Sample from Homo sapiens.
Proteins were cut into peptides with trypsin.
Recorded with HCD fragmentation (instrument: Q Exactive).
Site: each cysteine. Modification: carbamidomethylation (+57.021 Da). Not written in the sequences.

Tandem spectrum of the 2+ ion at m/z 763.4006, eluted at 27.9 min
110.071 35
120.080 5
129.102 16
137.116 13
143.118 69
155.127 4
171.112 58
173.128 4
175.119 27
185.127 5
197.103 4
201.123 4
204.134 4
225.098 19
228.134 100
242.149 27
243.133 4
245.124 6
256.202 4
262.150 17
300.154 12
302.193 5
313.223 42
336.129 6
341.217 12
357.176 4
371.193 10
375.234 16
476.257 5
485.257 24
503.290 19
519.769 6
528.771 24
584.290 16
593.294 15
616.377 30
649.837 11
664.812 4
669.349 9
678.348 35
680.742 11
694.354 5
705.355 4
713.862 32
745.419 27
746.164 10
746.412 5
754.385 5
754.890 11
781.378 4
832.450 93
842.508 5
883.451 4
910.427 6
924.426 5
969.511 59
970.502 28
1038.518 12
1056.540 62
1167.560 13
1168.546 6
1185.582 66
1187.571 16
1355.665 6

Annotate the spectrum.
175.119 y1 +R, 262.150 y2 +S, 375.234 y3 +I, 503.290 y4 +Q, 616.377 y5 +L, 745.419 y6 +E, 832.450 y7 +S, 969.511 y8 +H, 485.257 y8²⁺, 1056.540 y9 +S, 528.771 y9²⁺, 1185.582 y10 +E, 593.294 y10²⁺, 649.837 y11²⁺ +I, 678.348 y12²⁺ +G, 713.862 y13²⁺ +A, 171.112 b2 +VA, 228.134 b3 +G, 341.217 b4 +I, 694.354 b7 +ESH, 781.378 b8 +S, 910.427 b9 +E, 245.124 y2-NH3, 476.257 y8-H2O²⁺, 519.769 y9-H2O²⁺, 1167.560 y10-H2O, 1168.546 y10-NH3, 584.290 y10-H2O²⁺, 669.349 y12-H2O²⁺, 705.355 y13-NH3²⁺, 143.118 a2, 313.223 a4, 754.890 prec-NH3²⁺, 173.128 int IS-CO, 197.103 int SH-CO, 201.123 int IS, 225.098 int SH, 242.149 int LQ, 243.133 int IE, 300.154 int GIE, 371.193 int ELQ, 110.071 immonium H

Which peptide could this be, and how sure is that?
{"VAGIESHSELQISR": "confident, 99%"}

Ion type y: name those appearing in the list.
y1, y2, y3, y4, y5, y6, y7, y8, y9, y10, y11, y12 and y13.